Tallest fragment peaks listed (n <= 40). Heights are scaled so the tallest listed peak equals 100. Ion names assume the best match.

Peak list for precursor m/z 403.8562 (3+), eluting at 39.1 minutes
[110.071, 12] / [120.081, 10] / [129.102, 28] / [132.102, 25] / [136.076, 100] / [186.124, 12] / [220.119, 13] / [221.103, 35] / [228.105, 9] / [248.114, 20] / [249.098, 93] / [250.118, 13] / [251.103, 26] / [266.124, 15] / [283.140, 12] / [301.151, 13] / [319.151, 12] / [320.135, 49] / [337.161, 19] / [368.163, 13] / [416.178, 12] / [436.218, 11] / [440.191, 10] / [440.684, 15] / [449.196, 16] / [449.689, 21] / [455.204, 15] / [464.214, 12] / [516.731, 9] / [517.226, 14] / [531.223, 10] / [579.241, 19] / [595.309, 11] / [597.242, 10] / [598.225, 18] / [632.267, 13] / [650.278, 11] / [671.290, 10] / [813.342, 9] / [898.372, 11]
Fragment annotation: 132.10 [y1 +I]; 595.31 [y5]; 266.12 [b2 +QH]; 337.16 [b3 +A]; 464.21 [y8-NH3^2]; 248.11 [b2-H2O]; 249.10 [b2-NH3]; 319.15 [b3-H2O]; 320.14 [b3-NH3]; 597.24 [b5-H2O]; 598.23 [b5-NH3]; 898.37 [b8-NH3]; 449.20 [b8-H2O^2]; 449.69 [b8-NH3^2]; 531.22 [b9-NH3^2]; 186.12 [int. GK]; 301.15 [int. DGK]; 416.18 [int. DGKD]; 110.07 [imm H]; 136.08 [imm Y]
Leading candidate: QHAYDGKDYI
Confidence: probable
Theoretical neutral mass: 1208.5462 Da; Precursor error: +0.5 ppm; Observed mass: 1208.547 Da; Residues whose order the peaks leave open: Q1-H2, Y4-D5, G6-Y9

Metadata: Sample species: Homo sapiens. The sample: extract: HLA-I bound peptides (immunoprecipitation). The spectra come from peptides that were not subjected to protease digestion. Instrument and fragmentation method: Orbitrap Fusion Lumos, HCD.